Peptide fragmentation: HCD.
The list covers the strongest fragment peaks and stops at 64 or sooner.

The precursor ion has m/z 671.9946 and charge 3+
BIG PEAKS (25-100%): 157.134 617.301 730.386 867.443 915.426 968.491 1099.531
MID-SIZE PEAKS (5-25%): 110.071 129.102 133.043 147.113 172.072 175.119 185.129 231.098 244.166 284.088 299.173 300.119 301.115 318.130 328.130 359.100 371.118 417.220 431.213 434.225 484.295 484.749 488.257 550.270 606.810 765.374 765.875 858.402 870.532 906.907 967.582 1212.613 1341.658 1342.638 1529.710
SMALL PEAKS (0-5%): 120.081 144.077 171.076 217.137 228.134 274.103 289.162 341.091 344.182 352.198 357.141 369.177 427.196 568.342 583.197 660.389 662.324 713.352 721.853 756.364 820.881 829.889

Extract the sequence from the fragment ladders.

The precursor ion at m/z 671.9946 carries charge 3+, so its neutral mass is 2012.962 Da.

y ladder, read from the C-terminal end, beginning with water plus a proton (19.018):
y1 175.119: +156.101 = R
y2 289.162: +114.043 = N
y3 417.220: +128.058 = Q
y4 488.257: +71.037 = A
y5 617.301: +129.044 = E
y6 730.386: +113.085 = L/I
y7 867.443: +137.057 = H
y8 968.491: +101.048 = T
y9 1099.531: +131.040 = M
y10 1212.613: +113.082 = L/I
y11 1341.658: +129.045 = E
Delta (MH+ - last y): 672.31 = an open gap

Series: b; read from: N-terminus; start: a proton (1.007):
b2 185.129: +184.122 = a gap that could be A + L/I
b3 299.173: +114.044 = N

The complement of y 1341.658 lies 374.15 from b 299.173: an open gap

So far the sequence reads [184.122]N[374.15]ELMTHLEAQNR, with masses in place of the unread parts. Each L may be isoleucine.

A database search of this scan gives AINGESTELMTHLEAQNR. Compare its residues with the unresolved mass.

AI weighs 184.121, for the gap of 184.122.
GEST weighs 374.144, for the gap of 374.15.
Total: 2012.959 Da calculated, 2012.962 Da from the precursor.

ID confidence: 0.99
What each peak is: 157.134 (a2), 730.386 (y6), 968.491 (y8), 1099.531 (y9), 867.443 (y7), 617.301 (y5), 488.257 (y4), 185.129 (b2), 1212.613 (y10), 172.072 (internal NG), 765.875 (y13^2+i), 301.115 (internal NGE), 858.402 (y15^2), 765.374 (y13^2), 175.119 (y1), 1341.658 (y11), 434.225 (y7^2), 606.810 (y10^2), 484.749 (y8^2), 300.119 (internal EST-18), 110.071 (imm(H)), 318.130 (internal EST), 550.270 (y9^2), 299.173 (b3), 431.213 (internal STEL), 417.220 (y3), 231.098 (internal TE), 906.907 (y16-17^2), 756.364 (y13-18^2), 289.162 (y2), 274.103 (internal GES), 721.853 (y12^2), 344.182 (internal TEL), 144.077 (internal NG-28), 713.352 (y6-17), 228.134 (internal IN), 662.324 (y11-18^2), 820.881 (y14-18^2), 829.889 (y14^2), 352.198 (internal THL)